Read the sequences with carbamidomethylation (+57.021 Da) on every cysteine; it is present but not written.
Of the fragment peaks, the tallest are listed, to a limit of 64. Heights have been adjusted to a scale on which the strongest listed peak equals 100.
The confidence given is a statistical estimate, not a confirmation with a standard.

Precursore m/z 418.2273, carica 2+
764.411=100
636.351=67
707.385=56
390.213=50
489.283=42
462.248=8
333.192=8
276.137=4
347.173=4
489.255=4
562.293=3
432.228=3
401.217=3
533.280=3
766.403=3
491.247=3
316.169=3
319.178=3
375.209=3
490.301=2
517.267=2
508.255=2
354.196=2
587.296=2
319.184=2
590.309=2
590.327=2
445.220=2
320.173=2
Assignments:
  333.192 y2
  390.213 y3
  489.283 y4
  636.351 y5
  707.385 y6
  354.196 y6(2+)
  764.411 y7
  347.173 b4
  316.169 y2-NH3
  319.178 a4
Candidate: AGAFVGWK, 99%
Modified residues: none
Molecular formula: C41H58N10O9
Error: +1.5 ppm
Share of listed intensity explained: 86%
Bond coverage: 6 of 7

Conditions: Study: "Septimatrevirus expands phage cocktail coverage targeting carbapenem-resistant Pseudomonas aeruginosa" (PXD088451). Proteolytic enzyme: trypsin. Instrument = timsTOF HT.